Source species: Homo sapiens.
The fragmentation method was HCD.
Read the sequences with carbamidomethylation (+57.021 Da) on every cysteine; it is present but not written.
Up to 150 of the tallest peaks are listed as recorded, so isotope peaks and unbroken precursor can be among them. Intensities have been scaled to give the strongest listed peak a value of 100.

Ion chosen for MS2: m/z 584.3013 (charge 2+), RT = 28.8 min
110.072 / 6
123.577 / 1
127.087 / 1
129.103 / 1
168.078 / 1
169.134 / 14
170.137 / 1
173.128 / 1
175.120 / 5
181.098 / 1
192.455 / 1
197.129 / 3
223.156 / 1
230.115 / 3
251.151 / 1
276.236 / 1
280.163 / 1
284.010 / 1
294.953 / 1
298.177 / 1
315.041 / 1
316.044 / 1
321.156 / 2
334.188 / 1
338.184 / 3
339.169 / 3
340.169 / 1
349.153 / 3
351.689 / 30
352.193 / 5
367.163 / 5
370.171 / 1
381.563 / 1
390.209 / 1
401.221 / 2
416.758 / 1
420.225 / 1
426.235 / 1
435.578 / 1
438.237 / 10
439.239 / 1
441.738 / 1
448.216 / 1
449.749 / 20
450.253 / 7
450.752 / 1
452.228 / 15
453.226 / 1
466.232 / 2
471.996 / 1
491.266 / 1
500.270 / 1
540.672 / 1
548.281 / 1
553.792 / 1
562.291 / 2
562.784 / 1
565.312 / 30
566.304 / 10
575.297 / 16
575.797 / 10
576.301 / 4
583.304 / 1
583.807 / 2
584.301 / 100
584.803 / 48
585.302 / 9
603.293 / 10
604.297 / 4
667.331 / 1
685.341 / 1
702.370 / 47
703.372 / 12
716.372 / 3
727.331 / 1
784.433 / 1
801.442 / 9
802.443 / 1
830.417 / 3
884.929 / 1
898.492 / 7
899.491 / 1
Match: [Gln->pyro-Glu]-QGTPVHLNYR, probability 99%
Mods: cyclisation to pyroglutamate on the N-terminus; Theoretical neutral mass: 1166.5833 Da; Mass error: +4.1 ppm; Intensity explained: 91%; Source protein: Endoplasmic reticulum mannosyl-oligosaccharide 1,2-alpha-mannosidase (MAN1B1, Q9UKM7); Location: 240-249; Species: Homo sapiens; Observed mass: 1166.588 Da
What each peak is: 110.072 [imm(H)], 169.134 [PV-CO internal], 170.137 [PV-CO internal iso1], 175.120 [y1+], 197.129 [PV internal], 223.156 [HL-CO internal], 251.151 [HL internal], 298.177 [TPV internal], 321.156 [y2-NH3+], 334.188 [PVH internal], 338.184 [y2+], 339.169 [a4+], 340.169 [a4+ iso1], 349.153 [b4-H2O+], 351.689 [y5++], 352.193 [y5++ iso1], 367.163 [b4+], 401.221 [y6++], 438.237 [a5+], 439.239 [a5+ iso1], 448.216 [b5-H2O+], 449.749 [y7++], 450.253 [y7++ iso1], 450.752 [y7++ iso2], 452.228 [y3+], 466.232 [b5+], 491.266 [y8-H2O++], 500.270 [y8++], 548.281 [y4-NH3+], 565.312 [y4+], 575.297 [precursor-H2O++], 575.797 [precursor-H2O++ iso1], 576.301 [precursor-H2O++ iso2], 584.301 [precursor++], 584.803 [precursor++ iso1], 585.302 [precursor++ iso2], 603.293 [b6+], 604.297 [b6+ iso1], 685.341 [y5-NH3+], 702.370 [y5+], 703.372 [y5+ iso1], 716.372 [b7+], 801.442 [y6+], 802.443 [y6+ iso1], 830.417 [b8+], 898.492 [y7+], 899.491 [y7+ iso1]